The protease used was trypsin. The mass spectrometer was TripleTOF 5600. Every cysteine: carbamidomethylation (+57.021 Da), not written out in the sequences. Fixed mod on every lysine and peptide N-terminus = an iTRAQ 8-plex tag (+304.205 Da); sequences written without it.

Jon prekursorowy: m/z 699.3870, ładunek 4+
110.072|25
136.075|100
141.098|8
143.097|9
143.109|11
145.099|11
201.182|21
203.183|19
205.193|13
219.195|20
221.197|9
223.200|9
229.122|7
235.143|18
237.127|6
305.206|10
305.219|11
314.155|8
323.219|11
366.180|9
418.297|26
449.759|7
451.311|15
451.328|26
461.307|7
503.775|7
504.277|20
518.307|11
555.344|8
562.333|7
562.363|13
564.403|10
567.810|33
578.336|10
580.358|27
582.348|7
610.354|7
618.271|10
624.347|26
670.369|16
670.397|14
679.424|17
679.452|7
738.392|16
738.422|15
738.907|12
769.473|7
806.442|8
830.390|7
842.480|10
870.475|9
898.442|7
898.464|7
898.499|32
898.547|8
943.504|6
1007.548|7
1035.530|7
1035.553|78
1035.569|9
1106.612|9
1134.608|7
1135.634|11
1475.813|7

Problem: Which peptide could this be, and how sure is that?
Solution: LHDVEHVLIDVGTGYYVEK
Confidence in the match: 0.99

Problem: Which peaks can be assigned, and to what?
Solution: 110.07 is imm. H, 136.08 is imm. Y, 418.30 is b1, 449.76 is b5++, 451.31 is y1, 555.34 is b2, 567.81 is b7++, 580.36 is y2, 624.35 is b8++, 670.37 is b3, 679.42 is y3, 738.42 is b10++, 842.48 is y4, 898.50 is b5, 1007.55 is a6, 1035.55 is b6, 1106.61 is a7, 1134.61 is b7, 1475.81 is b10

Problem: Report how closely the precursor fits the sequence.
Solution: The m/z calculates to 699.3863, so the error is +0.9 ppm.